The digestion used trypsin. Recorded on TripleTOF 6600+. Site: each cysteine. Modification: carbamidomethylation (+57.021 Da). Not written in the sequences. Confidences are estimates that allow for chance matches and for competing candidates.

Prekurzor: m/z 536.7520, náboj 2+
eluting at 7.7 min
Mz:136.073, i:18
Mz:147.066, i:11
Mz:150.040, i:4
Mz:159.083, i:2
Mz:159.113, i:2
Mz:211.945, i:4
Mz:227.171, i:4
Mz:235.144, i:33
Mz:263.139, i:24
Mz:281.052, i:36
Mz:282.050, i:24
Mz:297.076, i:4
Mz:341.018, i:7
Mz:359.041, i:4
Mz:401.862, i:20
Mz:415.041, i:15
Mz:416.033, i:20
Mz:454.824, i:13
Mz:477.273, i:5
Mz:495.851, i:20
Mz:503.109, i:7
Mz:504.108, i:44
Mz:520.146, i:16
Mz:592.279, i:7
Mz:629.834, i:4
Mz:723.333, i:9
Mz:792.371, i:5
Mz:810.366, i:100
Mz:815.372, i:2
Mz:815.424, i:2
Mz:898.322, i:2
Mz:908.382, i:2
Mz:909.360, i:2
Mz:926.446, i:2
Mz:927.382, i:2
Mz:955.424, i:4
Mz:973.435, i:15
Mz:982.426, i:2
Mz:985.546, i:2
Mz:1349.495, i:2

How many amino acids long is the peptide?
It has 9 residues.

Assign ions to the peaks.
y6+ at 723.333, y7+ +S at 810.366, y8+ +Y at 973.435, b2+ +VY at 263.139, y8-H2O+ at 955.424, b8-H2O+ at 908.382, b8-NH3+ at 909.360, a2+ at 235.144, immonium Y at 136.073

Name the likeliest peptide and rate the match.
  VYSMDTTQK, very strong

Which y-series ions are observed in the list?
y6, y7 and y8.